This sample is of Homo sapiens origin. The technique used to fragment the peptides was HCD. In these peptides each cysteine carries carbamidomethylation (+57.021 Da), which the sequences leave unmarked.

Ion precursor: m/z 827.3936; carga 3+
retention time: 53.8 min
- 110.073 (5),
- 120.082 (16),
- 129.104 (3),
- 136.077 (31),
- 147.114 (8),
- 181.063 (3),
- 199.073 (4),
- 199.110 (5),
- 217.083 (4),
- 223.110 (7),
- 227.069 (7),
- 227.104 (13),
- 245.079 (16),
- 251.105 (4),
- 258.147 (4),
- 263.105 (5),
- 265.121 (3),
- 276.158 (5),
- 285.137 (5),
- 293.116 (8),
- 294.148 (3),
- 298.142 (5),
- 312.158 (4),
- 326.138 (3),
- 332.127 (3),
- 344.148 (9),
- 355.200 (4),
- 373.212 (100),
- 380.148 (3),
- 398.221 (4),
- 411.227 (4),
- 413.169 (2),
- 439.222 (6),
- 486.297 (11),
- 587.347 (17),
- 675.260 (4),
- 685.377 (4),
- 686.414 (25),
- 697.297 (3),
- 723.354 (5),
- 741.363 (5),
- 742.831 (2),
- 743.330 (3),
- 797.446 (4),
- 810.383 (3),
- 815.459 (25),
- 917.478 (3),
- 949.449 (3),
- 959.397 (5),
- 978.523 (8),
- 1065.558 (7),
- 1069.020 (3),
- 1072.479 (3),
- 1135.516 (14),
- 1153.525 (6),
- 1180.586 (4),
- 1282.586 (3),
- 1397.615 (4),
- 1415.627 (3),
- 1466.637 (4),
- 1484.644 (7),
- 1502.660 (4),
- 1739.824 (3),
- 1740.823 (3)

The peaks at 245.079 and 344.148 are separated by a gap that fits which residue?
Peak-to-peak difference 99.069; matches valine (V), residue mass 99.068.

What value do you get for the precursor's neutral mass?
A neutral mass of 2479.159 Da follows from (m/z − 1.00728) × 3.

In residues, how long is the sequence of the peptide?
It has 21 residues.

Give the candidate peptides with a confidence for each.
EDVIFHPEGEFDSYEVTIPEK
Estimated confidence: confident

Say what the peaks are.
110.07 imm(H)
120.08 imm(F)
129.10 y1-H2O
136.08 imm(Y)
147.11 y1
199.11 int. PE-CO
217.08 a2
223.11 int. SY-CO
227.07 b2-H2O
227.10 int. PE
245.08 b2
251.11 int. SY
258.15 y2-H2O
263.11 int. FD
265.12 int. YE-CO
276.16 y2
285.14 int. FH
293.12 int. YE
326.14 b3-H2O
344.15 b3
355.20 y3-H2O
373.21 y3
380.15 int. SYE
398.22 int. IFH
413.17 int. PEGE
439.22 b4-H2O
486.30 y4
587.35 y5
686.41 y6
723.35 b6-H2O
741.36 b6
742.83 b13-H2O++
743.33 b13-H2O++ 13C
797.45 y7-H2O
815.46 y7
949.45 b8-H2O
978.52 y8
1065.56 y9
1069.02 y18++
1135.52 b10-H2O
1153.53 b10
1180.59 y10
1282.59 b11-H2O
1397.62 b12-H2O
1415.63 b12
1484.64 b13-H2O
1502.66 b13
1739.82 y15
1740.82 y15 13C

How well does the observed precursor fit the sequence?
Theoretical m/z 827.3883; mass error +6.4 ppm.

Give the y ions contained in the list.
y1, y2, y3, y4, y5, y6, y7, y8, y9, y10, y15 and y18.